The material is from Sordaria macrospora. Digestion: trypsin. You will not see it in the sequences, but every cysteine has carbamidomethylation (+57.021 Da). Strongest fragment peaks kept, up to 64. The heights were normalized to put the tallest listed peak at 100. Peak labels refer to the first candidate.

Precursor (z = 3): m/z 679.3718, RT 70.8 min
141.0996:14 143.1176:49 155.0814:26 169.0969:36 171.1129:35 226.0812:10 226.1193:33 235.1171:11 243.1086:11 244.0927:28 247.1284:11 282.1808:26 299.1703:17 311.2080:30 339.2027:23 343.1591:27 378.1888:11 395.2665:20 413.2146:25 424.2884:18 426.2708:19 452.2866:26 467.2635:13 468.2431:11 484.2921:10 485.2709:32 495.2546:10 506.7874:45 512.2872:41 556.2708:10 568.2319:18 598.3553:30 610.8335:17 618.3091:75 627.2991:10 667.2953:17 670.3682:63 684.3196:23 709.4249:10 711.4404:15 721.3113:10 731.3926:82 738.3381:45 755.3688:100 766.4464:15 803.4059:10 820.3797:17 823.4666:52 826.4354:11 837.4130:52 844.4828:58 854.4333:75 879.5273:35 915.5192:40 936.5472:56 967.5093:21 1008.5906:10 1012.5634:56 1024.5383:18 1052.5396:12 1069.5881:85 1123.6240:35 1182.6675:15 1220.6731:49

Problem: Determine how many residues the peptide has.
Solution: 19 amino acid residues.

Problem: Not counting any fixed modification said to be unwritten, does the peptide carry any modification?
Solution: No, none.

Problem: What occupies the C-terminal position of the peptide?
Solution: D, that is, aspartate.

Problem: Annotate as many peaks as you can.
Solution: 247.1284 (y(2)) | 618.3091 (y(5)) | 731.3926 (y(6)) | 844.4828 (y(7)) | 915.5192 (y(8)) | 1012.5634 (y(9)) | 506.7874 (y(9)++) | 1069.5881 (y(10)) | 1182.6675 (y(11)) | 171.1129 (b(2)) | 299.1703 (b(3)) | 413.2146 (b(4)) | 512.2872 (b(5)) | 755.3688 (b(7)) | 854.4333 (b(8)) | 967.5093 (b(9)) | 1024.5383 (b(10)) | 343.1591 (y(3)-H2O) | 495.2546 (b(5)-NH3) | 738.3381 (b(7)-NH3) | 837.4130 (b(8)-NH3) | 143.1176 (a(2)) | 826.4354 (a(8)) | 155.0814 (GP internal) | 169.0969 (PA internal) | 226.0812 (NE-H2O internal) | 226.1193 (GPA internal) | 243.1086 (QN internal) | 244.0927 (NE internal) | 282.1808 (PAL internal) | 339.2027 (IGPA internal) | 395.2665 (PALI internal) | 485.2709 (IKEN internal)

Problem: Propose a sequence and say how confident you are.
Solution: AVQNVNEVIGPALIKENID (prob. 99%)

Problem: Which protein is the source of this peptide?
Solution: Enolase (SMACR_00379, A0A8S8ZQ61), residues 65 to 83.

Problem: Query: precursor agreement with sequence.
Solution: Compared with the calculated m/z (679.3723), the error amounts to -0.7 ppm.

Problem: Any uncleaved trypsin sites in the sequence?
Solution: Yes, 1; the enzyme did not cut after K15.

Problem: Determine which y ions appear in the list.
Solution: y2, y5, y6, y7, y8, y9, y10 and y11.